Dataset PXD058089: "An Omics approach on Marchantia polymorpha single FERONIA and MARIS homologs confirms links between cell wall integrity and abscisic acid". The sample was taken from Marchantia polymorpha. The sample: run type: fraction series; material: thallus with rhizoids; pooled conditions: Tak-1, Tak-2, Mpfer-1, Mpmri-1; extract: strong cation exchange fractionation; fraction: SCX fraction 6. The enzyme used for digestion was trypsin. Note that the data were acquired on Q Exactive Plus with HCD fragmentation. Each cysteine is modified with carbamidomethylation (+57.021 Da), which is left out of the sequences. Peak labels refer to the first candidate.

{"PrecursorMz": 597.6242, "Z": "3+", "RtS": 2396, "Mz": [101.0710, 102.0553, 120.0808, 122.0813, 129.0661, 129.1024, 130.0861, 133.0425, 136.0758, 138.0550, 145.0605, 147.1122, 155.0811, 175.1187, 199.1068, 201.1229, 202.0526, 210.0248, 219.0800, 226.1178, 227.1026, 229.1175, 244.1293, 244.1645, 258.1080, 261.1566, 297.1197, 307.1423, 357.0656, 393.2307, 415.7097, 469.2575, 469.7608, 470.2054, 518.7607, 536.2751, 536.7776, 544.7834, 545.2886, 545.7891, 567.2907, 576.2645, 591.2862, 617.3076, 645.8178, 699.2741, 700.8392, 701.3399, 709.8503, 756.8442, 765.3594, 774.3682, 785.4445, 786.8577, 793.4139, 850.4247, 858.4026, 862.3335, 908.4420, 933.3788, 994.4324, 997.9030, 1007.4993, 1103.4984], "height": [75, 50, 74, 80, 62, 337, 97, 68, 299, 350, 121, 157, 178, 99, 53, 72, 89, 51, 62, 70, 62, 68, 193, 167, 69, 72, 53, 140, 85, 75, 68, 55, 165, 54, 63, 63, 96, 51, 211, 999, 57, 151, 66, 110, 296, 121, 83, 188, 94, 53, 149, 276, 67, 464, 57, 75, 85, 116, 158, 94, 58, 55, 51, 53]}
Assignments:
m/z 147.1122: y1
m/z 261.1566: y2
m/z 536.2751: y4
m/z 793.4139: y6
m/z 908.4420: y7
m/z 1007.4993: y8
m/z 617.3076: y10²⁺
m/z 645.8178: y11²⁺
m/z 709.8503: y12²⁺
m/z 774.3682: y13²⁺
m/z 145.0605: b2
m/z 244.1293: b3
m/z 129.1024: y1-H2O
m/z 130.0861: y1-NH3
m/z 700.8392: y12-H2O²⁺
m/z 701.3399: y12-NH3²⁺
m/z 765.3594: y13-H2O²⁺
m/z 226.1178: b3-H2O
m/z 756.8442: b14-H2O²⁺
m/z 101.0710: Q immonium
m/z 102.0553: E immonium
m/z 120.0808: F immonium
Sequences that fit:
  SGVEQGPQ(+0.98)VDKEQFNK, probability 95%
Theoretical neutral mass: 1789.8483 Da | Bonds covered: 11 of 15 | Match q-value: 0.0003 | Organism: Marchantia polymorpha | Measured neutral mass: 1789.851 Da